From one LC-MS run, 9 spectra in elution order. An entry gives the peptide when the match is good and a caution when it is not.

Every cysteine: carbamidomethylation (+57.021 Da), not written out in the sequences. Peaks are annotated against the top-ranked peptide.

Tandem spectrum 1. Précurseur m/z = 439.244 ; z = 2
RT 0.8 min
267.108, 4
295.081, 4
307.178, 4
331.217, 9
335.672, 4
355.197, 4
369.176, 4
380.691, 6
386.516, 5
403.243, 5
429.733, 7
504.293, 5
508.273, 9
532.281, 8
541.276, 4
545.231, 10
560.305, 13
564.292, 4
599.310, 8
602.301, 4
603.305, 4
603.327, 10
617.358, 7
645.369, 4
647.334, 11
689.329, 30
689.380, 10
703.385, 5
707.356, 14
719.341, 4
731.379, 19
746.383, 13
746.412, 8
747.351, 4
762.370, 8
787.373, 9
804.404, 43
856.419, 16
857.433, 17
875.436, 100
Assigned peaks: no assignments
Top candidate: unknown

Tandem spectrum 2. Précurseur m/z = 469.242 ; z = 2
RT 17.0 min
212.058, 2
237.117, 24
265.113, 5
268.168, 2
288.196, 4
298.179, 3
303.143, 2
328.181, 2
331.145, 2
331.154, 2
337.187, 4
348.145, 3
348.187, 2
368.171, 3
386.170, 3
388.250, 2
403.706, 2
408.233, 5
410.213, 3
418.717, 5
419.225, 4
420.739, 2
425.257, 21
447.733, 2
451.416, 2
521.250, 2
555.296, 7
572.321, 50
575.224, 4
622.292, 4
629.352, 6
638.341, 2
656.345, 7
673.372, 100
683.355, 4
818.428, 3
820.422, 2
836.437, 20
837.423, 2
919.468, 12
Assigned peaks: 237.117 [a2], 265.113 [b2], 288.196 [y2], 328.181 [y5-H2O 2+], 337.187 [y5 2+], 348.145 [b3-H2O], 408.233 [y3-NH3], 410.213 [y6-NH3 2+], 418.717 [y6 2+], 425.257 [y3], 555.296 [y4-NH3], 572.321 [y4], 656.345 [y5-NH3], 673.372 [y5], 818.428 [y6-H2O], 836.437 [y6]
Top candidate: TYTFHLR
Confidence: 0.80

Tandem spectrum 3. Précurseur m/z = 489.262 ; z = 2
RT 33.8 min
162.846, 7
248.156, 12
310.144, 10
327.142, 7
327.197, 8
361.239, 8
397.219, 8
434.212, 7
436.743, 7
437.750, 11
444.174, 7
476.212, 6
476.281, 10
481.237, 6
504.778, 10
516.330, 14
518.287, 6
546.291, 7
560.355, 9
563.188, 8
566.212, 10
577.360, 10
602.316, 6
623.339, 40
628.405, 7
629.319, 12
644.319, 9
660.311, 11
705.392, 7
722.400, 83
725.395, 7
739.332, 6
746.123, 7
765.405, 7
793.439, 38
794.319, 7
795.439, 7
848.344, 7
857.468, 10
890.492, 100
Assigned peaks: 248.156 [y2], 361.239 [y3], 397.219 [y7 2+], 436.743 [y8-H2O 2+], 623.339 [y5], 705.392 [y6-NH3], 722.400 [y6], 793.439 [y7], 890.492 [y8]
Top candidate: SPAVFDITK
Confidence: 0.90

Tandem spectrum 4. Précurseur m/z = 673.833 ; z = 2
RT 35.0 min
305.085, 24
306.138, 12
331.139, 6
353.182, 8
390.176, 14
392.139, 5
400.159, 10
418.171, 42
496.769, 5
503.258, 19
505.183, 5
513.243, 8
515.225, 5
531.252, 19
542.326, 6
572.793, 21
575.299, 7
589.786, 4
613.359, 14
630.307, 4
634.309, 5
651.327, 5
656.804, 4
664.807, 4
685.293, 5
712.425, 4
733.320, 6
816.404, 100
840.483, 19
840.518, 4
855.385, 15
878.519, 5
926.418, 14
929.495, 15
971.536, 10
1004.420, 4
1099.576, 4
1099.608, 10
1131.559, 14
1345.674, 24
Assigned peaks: 400.159 [b4-H2O], 418.171 [b4], 513.243 [b5-H2O], 531.252 [b5], 816.404 [y7], 929.495 [y8]
Top candidate: M(+15.99)AAQIPESDQIK
Confidence: 0.35

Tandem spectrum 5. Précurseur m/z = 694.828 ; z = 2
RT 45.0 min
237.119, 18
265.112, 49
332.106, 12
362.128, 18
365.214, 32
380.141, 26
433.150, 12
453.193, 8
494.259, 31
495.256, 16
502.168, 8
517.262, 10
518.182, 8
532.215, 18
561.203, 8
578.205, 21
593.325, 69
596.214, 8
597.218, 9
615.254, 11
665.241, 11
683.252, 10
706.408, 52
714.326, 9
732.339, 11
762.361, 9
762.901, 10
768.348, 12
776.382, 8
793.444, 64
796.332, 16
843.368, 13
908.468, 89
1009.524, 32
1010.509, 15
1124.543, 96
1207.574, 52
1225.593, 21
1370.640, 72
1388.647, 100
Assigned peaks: no assignments
Top candidate: no peptide assigned

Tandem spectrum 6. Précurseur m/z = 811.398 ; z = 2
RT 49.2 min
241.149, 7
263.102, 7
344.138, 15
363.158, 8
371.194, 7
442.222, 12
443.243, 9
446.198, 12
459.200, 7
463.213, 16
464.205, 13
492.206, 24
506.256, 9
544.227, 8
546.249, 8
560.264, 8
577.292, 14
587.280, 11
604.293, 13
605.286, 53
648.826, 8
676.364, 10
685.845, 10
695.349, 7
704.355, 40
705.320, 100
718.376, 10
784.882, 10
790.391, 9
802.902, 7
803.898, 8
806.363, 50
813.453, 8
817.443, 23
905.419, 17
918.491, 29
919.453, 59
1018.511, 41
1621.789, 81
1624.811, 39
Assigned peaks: 604.293 [b5], 676.364 [y6], 790.391 [y7], 802.902 [precursor-NH3 2+], 905.419 [y8], 1018.511 [y9], 1621.789 [precursor]
Top candidate: VEDFILDNATVEEK
Confidence: 0.90

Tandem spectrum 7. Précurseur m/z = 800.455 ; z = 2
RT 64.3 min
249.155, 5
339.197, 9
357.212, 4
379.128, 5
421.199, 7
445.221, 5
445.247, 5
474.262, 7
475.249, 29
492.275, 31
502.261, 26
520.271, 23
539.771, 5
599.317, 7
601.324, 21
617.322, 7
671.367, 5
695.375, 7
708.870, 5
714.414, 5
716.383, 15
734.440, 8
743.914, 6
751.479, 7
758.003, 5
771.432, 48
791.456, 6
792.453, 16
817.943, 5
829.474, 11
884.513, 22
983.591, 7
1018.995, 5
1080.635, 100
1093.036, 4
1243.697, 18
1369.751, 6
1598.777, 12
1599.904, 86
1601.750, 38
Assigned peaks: no assignments
Top candidate: no peptide assigned

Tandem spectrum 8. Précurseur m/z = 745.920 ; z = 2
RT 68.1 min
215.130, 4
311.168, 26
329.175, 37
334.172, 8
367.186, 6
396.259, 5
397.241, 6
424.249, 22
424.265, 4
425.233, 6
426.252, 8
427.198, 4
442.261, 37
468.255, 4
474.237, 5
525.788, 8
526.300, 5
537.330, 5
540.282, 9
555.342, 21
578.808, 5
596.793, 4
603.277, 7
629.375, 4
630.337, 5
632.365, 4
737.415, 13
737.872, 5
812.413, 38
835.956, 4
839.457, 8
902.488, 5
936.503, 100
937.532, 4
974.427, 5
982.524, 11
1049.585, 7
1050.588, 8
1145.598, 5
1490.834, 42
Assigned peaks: 311.168 [b3-H2O], 424.249 [b4-H2O], 425.233 [b4-NH3], 442.261 [b4], 537.330 [b5-H2O], 540.282 [y4], 555.342 [b5], 632.365 [y10 2+], 737.415 [precursor-NH3 2+], 839.457 [y6], 936.503 [y7], 1049.585 [y8], 1050.588 [y8 isotope], 1490.834 [precursor]
Top candidate: LNTLLPWIDHIR
Confidence: 0.85

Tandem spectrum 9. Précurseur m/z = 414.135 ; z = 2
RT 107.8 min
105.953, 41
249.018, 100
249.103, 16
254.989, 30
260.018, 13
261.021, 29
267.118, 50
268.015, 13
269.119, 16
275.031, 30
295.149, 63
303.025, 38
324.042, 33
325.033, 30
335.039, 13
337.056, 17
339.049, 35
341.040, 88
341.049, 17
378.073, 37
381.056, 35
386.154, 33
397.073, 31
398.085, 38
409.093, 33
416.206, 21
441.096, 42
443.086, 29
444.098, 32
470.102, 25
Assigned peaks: no assignments
Top candidate: none found

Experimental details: The proteins underwent trypsin digestion.